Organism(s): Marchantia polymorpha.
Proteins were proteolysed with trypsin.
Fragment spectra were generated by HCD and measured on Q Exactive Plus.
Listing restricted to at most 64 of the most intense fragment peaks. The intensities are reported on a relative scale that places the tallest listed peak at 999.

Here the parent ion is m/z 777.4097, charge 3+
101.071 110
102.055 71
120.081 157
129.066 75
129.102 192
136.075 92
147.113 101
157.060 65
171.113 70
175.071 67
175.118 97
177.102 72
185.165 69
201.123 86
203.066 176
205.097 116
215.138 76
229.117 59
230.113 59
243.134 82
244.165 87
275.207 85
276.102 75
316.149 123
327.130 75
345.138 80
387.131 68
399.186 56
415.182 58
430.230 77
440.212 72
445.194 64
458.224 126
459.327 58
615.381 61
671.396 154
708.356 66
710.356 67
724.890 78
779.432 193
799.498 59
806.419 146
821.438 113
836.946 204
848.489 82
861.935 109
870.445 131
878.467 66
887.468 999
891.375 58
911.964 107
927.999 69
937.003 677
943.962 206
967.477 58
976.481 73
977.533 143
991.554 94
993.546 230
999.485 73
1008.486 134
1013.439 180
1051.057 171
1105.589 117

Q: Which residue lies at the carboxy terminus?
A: R (arginine).

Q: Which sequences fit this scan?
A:
1) GATDLVTDTDGRSELAILEVVR [0.99]

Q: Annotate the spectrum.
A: 175.118 -> y1 | 615.381 -> y5 | 799.498 -> y7 | 671.396 -> y12^2 | 779.432 -> y14^2 | 836.946 -> y15^2 | 887.468 -> y16^2 | 937.003 -> y17^2 | 993.546 -> y18^2 | 1051.057 -> y19^2 | 129.066 -> b2 | 230.113 -> b3 | 345.138 -> b4 | 458.224 -> b5 | 878.467 -> y16-H2O^2 | 927.999 -> y17-H2O^2 | 327.130 -> b4-H2O | 440.212 -> b5-H2O | 101.071 -> a2 | 430.230 -> a5 | 201.123 -> int VT | 215.138 -> int EL-CO | 229.117 -> int DL | 243.134 -> int EL | 102.055 -> immonium E
Apparently also in the isolation window: SDLEM[Oxidation]QYETLQEELM[Oxidation]ALKK (3+), giving 147.113 -> y1 | 203.066 -> b2 | 275.207 -> y2 | 316.149 -> b3 | 445.194 -> b4 | 459.327 -> y4 | 848.489 -> y7 | 977.533 -> y8 | 1105.589 -> y9